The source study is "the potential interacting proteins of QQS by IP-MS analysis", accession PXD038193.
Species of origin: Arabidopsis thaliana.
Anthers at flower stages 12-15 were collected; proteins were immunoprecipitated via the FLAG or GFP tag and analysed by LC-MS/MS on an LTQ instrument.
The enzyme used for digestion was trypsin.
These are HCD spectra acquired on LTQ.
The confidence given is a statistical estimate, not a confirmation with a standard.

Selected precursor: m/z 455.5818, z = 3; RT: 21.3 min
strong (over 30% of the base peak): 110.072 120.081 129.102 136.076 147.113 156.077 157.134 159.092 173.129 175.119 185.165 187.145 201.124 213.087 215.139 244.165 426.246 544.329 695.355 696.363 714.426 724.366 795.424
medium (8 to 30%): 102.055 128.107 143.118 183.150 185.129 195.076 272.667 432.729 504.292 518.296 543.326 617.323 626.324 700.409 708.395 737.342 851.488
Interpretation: IEDGVHAQNLIR (85%)
Formula: C58H97N19O19 | Calculated mass: 1363.7208 Da | Matched intensity: 24% | Protein: T-complex protein 1 subunit eta (CCT7, Q9SF16) | Location: 115-126 | Taxon: Arabidopsis thaliana | Measured neutral mass: 1363.724 Da
Identified fragments: 175.119: y1, 714.426: y6, 851.488: y7, 426.246: y7²⁺, 504.292: y9²⁺, 626.324: y11²⁺, 617.323: y11-H2O²⁺, 215.139: a2, 102.055: imm. E, 110.072: imm. H